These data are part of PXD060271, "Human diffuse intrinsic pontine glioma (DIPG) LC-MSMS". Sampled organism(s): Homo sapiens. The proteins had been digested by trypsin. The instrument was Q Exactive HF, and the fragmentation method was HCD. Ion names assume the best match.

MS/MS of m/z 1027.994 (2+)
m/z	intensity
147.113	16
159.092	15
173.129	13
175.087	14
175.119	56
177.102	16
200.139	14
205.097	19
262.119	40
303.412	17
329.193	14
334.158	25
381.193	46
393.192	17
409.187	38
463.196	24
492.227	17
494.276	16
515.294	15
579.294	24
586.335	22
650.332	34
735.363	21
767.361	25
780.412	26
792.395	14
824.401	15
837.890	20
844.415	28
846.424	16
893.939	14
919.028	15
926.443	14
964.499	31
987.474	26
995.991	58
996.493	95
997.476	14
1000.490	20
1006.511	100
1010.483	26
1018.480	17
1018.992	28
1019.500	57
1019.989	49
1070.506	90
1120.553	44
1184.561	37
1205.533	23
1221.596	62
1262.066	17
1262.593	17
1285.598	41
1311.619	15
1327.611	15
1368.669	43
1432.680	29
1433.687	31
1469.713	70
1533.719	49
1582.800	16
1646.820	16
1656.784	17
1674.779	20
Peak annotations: 175.119 (y1), 177.102 (a2), 205.097 (b2), 262.119 (b3), 329.193 (y3-CH4SO), 381.193 (a4), 393.192 (y3), 409.187 (b4), 515.294 (y5-CH4SO), 579.294 (y5), 586.335 (y6-CH4SO), 650.332 (y6), 735.363 (y13-CH4SO(2+)), 767.361 (y13(2+)), 780.412 (y7-CH4SO), 844.415 (y7), 995.991 (precursor-CH4SO(2+)), 996.493 (precursor-CH4SO(2+) 13C), 1006.511 (y9-CH4SO), 1018.992 (precursor-H2O(2+)), 1019.500 (precursor-H2O(2+) 13C), 1070.506 (y9), 1120.553 (y10-CH4SO), 1184.561 (y10), 1221.596 (y11-CH4SO), 1285.598 (y11), 1368.669 (y12-CH4SO), 1432.680 (y12), 1433.687 (y12 13C), 1469.713 (y13-CH4SO), 1533.719 (y13), 1582.800 (y14-CH4SO), 1646.820 (y14)
Candidate: GFGFITFTNPEH[Carbamidomethyl]ASVAM[Oxidation]R - 90%
PTMs: carbamidomethylation on H12 and oxidation on M17
Elemental formula: C92H135N25O27S
Theoretical neutral mass: 2053.9680 Da
Explained intensity: 69%
Backbone bonds with an ion: 13 of 17
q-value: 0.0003
Organism: Homo sapiens
Observed mass: 2053.973 Da
Order not shown by the fragments: G1-F2, P10-E11, S14-V15, A16-M17